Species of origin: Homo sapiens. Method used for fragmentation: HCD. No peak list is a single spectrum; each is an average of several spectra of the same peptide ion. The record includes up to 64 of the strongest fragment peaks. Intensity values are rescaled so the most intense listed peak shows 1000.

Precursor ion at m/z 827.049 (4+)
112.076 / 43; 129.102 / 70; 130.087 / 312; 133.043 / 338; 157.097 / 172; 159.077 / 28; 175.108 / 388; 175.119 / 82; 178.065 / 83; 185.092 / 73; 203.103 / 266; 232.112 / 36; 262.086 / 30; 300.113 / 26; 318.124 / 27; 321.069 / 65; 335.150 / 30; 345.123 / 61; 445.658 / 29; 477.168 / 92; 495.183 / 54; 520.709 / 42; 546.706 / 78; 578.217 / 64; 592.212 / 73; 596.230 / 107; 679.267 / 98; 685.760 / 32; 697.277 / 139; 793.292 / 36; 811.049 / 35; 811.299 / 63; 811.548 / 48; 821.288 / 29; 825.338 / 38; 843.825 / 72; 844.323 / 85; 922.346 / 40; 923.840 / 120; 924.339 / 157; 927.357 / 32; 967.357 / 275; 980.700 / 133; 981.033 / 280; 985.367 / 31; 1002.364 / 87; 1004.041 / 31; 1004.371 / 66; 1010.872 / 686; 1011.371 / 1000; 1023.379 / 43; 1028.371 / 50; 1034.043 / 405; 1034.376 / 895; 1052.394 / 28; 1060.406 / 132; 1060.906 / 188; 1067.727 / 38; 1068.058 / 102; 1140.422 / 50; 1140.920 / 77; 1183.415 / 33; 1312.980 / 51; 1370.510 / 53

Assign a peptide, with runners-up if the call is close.
PTC[Carbamidomethyl]C[Carbamidomethyl]C[Carbamidomethyl]PSYC[Carbamidomethyl]VSSC[Carbamidomethyl]C[Carbamidomethyl]RPQC[Carbamidomethyl]C[Carbamidomethyl]QTTC[Carbamidomethyl]C[Carbamidomethyl]R, 99%

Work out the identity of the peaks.
133.043 (immonium C(cam)); 175.119 (y1+); 318.124 (y2-NH3+); 335.150 (y2+); 345.123 (int C[Carbamidomethyl]PS); 477.168 (y3-H2O+); 495.183 (y3+); 578.217 (y4-H2O+); 596.230 (y4+); 679.267 (y5-H2O+); 685.760 (y10++); 697.277 (y5+); 825.338 (y6+); 843.825 (y12++); 844.323 (y12++ isotope); 923.840 (y13++); 924.339 (y13++ isotope); 967.357 (y14++); 985.367 (y7+); 1002.364 (y15-NH3++); 1010.872 (y15++); 1011.371 (y15++ isotope); 1060.406 (y16++); 1060.906 (y16++ isotope); 1140.422 (y17++); 1140.920 (y17++ isotope); 1370.510 (y10+)

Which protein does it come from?
Keratin-associated protein 4-4 (KRTAP4-4, Q9BYR3), residues 118 to 142.

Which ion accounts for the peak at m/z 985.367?
Identity of m/z 985.367: y7+ - the last 7 residues (CQTTCCR), charge 1+.

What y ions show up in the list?
y1, y2, y3, y4, y5, y6, y7, y10, y12, y13, y14, y15, y16 and y17.